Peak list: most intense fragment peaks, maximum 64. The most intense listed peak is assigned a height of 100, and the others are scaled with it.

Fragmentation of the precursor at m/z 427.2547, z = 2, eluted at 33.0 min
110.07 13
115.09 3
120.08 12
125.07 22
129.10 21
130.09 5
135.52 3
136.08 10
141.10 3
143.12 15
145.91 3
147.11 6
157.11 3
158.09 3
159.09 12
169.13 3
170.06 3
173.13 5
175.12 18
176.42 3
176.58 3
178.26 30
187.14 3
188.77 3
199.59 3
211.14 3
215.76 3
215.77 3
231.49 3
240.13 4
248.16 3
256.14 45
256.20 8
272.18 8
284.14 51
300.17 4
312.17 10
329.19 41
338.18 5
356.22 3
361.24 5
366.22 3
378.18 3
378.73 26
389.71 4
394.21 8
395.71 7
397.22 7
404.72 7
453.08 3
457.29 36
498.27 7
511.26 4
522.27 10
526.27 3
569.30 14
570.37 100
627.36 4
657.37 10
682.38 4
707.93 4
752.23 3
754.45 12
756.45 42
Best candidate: PWLKPGR
P(correct): 98%
PTMs: none
Backbone bonds with an ion: 5 of 6
Measured neutral mass: 852.495 Da
Order not fixed by the main ion series: P5-G6
What each peak is:
mz,ion
175.12,y1
329.19,y3
457.29,y4
570.37,y5
756.45,y6
378.73,y6(2+)
284.14,b2
397.22,b3
157.11,y1-18
158.09,y1-17
312.17,y3-17
256.14,a2
272.18,int(WL-28)
300.17,int(WL)
159.09,imm W

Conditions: Peptides were produced with trypsin as the protease. MS2 spectra: HCD, acquired on Orbitrap Fusion Lumos.